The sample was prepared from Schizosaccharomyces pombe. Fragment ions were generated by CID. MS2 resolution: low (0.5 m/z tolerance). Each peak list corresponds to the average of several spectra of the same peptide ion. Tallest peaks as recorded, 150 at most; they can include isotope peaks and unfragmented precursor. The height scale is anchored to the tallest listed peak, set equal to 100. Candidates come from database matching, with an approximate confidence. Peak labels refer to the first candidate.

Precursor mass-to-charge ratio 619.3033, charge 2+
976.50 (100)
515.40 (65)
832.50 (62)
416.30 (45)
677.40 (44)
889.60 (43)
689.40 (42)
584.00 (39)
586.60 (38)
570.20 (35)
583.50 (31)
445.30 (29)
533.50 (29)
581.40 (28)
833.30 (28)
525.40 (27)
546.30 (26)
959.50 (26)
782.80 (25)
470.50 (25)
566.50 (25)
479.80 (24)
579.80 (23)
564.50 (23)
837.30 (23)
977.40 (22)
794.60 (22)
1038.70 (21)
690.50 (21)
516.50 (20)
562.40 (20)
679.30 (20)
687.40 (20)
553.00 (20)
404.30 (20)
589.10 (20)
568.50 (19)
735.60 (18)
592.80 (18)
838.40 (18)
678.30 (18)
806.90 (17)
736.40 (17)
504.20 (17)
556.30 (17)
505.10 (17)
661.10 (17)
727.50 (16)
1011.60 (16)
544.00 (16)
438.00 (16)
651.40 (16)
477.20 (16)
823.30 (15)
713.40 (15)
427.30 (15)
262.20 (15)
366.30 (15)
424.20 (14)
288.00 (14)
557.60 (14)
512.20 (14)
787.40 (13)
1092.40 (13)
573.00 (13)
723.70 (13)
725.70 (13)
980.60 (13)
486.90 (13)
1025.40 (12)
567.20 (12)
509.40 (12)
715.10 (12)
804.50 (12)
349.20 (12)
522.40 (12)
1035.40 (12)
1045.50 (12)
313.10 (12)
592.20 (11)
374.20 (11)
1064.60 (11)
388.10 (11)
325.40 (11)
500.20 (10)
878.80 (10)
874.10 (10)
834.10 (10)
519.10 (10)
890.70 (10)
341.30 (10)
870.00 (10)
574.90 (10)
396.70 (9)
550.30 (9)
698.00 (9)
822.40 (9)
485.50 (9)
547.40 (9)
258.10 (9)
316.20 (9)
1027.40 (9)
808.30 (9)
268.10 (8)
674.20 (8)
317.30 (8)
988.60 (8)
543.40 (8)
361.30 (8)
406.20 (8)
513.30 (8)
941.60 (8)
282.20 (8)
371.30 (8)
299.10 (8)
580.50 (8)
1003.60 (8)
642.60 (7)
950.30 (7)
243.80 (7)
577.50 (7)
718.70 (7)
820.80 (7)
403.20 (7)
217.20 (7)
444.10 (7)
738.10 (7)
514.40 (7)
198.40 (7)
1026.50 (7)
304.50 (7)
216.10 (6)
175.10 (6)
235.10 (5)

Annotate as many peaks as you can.
175.10 (y1); 416.30 (y3); 515.40 (y4); 832.50 (y7); 889.60 (y8); 976.50 (y9); 262.20 (b2); 349.20 (b3); 406.20 (b4); 822.40 (b8); 950.30 (b9); 959.50 (y9-NH3); 388.10 (b4-H2O); 1045.50 (b10-H2O); 516.50 (y4 isotope); 890.70 (y8 isotope); 977.40 (y9 isotope)

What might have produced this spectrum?
C(cam)TSGPGYVQLR [confident, 99%]

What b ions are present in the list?
b2, b3, b4, b8 and b9.

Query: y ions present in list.
y1, y3, y4, y7, y8 and y9.

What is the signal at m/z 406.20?
Peak at m/z 406.20, assigned b4: the first 4 residues (CTSG), charge 1+.

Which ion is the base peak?
m/z 976.50 is y9: the last 9 residues (SGPGYVQLR), charge 1+.